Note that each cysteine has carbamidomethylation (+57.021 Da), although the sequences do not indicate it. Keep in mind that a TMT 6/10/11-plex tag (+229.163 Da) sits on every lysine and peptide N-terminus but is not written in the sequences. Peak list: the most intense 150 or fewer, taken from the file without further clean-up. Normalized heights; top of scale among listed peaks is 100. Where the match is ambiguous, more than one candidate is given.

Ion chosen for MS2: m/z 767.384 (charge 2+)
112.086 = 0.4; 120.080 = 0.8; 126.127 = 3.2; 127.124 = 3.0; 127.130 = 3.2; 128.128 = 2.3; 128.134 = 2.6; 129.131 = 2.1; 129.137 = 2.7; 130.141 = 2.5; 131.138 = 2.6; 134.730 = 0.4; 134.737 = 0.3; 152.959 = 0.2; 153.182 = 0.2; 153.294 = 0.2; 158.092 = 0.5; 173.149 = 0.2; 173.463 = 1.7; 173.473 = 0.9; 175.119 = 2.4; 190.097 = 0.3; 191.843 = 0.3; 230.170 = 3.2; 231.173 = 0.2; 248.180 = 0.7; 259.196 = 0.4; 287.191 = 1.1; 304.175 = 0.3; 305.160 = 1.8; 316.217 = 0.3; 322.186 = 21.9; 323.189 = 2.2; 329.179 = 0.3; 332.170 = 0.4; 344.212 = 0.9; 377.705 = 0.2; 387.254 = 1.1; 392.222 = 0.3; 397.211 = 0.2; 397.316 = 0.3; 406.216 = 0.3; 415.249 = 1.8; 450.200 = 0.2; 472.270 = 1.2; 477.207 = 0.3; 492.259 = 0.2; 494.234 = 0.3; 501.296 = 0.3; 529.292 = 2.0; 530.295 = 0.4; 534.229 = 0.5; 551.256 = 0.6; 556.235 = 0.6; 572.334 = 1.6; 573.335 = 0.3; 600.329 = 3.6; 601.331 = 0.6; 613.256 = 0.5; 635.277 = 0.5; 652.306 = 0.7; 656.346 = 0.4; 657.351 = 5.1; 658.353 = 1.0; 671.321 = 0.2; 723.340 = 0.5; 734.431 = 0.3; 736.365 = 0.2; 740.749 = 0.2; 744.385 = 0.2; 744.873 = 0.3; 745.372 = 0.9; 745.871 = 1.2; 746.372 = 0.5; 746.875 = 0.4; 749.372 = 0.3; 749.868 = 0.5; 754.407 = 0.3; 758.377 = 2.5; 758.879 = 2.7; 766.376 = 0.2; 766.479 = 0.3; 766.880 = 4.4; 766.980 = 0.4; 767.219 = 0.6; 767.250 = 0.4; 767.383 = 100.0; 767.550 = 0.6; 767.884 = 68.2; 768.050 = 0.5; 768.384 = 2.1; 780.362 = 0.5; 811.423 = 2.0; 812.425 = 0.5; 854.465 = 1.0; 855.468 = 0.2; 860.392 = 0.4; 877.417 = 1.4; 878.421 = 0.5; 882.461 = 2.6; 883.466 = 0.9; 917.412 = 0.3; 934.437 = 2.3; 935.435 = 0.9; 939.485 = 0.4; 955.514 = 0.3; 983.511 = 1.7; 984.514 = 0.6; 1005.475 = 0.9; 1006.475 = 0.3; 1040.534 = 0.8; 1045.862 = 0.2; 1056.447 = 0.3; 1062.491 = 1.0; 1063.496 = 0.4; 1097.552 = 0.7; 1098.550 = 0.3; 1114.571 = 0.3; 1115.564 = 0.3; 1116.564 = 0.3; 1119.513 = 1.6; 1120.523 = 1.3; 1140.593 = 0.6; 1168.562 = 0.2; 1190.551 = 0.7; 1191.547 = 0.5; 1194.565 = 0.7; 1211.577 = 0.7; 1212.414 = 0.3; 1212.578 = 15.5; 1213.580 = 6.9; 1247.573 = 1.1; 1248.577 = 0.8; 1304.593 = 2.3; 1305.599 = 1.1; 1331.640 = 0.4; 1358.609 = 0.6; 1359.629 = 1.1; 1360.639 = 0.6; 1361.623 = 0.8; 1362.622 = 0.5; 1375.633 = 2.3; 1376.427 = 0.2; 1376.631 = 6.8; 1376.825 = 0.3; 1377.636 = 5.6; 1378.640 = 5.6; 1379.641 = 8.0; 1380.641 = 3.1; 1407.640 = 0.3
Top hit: GGAGGAGPGATGGDFR (confidence 99%)
Taxon: Chaetomium thermophilum | Residues the ladder does not order: none
Interpreted peaks: parent^2+ = 767.383, parent^2+ isotope = 767.884, y2 = 322.186, b14 = 1212.578, b14 isotope = 1213.580, b7 = 657.351, b6 = 600.329, intact tag = 230.170, reporter ion = 127.130, reporter ion = 126.127, reporter ion = 127.124, reporter ion = 129.137, parent-H2O^2+ isotope = 758.879, b10 = 882.461, reporter ion = 128.134, reporter ion = 131.138, parent-H2O^2+ = 758.377, reporter ion = 130.141, y1 = 175.119, y10 = 934.437, reporter ion = 128.128, y2 isotope = 323.189, parent^2+ 2nd isotope = 768.384, reporter ion = 129.131, b9 = 811.423, b5 = 529.292, y2-NH3 = 305.160, b3 = 415.249, b11 = 983.511, a6 = 572.334, y13 = 1119.513, y9 = 877.417, y13 isotope = 1120.523, b4 = 472.270, y15 = 1247.573, b1 = 287.191, a3 = 387.254, b7 isotope = 658.353, y12 = 1062.491, a10 = 854.465, b10 isotope = 883.466, b2 = 344.212, y11 = 1005.475, y10 isotope = 935.435, b12 = 1040.534, imm F = 120.080, y15 isotope = 1248.577, b14-H2O = 1194.565, y6 = 652.306, y14 = 1190.551, b13 = 1097.552, y5 = 551.256, b6 isotope = 601.331, b11 isotope = 984.514, b9 isotope = 812.425, y8 = 780.362, y5-NH3 = 534.229, y7 = 723.340, y6-NH3 = 635.277, y9 isotope = 878.421, y14 isotope = 1191.547, y1-NH3 = 158.092, b5 isotope = 530.295, a1 = 259.196, y12 isotope = 1063.496, y9-NH3 = 860.392, imm R-NH3 = 112.086, y4 = 494.234, y4-NH3 = 477.207, b13 isotope = 1098.550, a2 = 316.217, y10-NH3 = 917.412, a11 = 955.514, b8 = 754.407, y2-H2O = 304.175, a5 = 501.296, a6 isotope = 573.335, y11 isotope = 1006.475, a10 isotope = 855.468, intact tag isotope = 231.173

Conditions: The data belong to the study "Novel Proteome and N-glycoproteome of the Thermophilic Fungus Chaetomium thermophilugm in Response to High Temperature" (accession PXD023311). The origin of the sample is Thermochaetoides thermophila. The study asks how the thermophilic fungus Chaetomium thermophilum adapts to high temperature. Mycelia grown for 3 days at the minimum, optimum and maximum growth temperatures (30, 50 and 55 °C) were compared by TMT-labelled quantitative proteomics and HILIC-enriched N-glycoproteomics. Conditions of this sample: strain: CGMCC 3.17990; material: mycelium; medium: CCM medium; time: 3 days growth; temperature: 30, 50 and 55 °C mixed in one TMT set; fraction: 13. Protease used: trypsin. The instrument was Q Exactive Plus, and the fragmentation method was HCD.